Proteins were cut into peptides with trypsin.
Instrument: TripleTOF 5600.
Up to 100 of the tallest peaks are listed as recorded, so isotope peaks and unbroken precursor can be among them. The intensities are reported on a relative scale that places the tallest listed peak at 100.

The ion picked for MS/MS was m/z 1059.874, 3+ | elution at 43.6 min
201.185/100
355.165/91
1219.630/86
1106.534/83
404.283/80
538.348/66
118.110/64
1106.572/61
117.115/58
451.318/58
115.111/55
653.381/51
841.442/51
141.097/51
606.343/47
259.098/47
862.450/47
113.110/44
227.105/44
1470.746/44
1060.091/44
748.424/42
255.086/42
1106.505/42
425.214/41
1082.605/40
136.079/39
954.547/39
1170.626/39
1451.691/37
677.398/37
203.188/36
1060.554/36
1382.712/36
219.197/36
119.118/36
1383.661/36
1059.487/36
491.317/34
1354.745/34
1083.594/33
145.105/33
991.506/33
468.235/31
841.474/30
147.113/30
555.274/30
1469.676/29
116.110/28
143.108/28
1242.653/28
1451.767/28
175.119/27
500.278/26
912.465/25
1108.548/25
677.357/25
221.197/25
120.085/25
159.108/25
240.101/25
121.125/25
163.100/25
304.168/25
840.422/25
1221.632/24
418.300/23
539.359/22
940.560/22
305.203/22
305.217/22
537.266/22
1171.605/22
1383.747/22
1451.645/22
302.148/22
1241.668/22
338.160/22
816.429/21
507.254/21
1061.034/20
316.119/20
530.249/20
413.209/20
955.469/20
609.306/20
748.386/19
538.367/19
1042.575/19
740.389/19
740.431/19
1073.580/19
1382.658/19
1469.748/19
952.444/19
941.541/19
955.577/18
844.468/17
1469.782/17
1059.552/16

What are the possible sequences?
(itraq8)-VSDAANEDLYSPEQLASEITSDSK(itraq8) (99%)

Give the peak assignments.
113.11 reporter ion
115.11 reporter ion
116.11 reporter ion
117.12 reporter ion
118.11 reporter ion
119.12 reporter ion
136.08 imm(Y)
355.17 int(PEQ)
404.28 b1+
451.32 y1+
491.32 b2+
538.35 y2+
606.34 b3+
653.38 y3+
748.42 b5+
841.47 y5+
844.47 b6-H2O+
862.45 b6+
954.55 y6+
991.51 b7+
1083.59 y7+
1106.53 b8+
1170.63 y8+
1219.63 b9+
1241.67 y9+
1354.75 y10+
1382.66 b10+
1451.69 b11-H2O+

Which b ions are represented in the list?
b1, b2, b3, b5, b6, b7, b8, b9 and b10.

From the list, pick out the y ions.
y1, y2, y3, y5, y6, y7, y8, y9 and y10.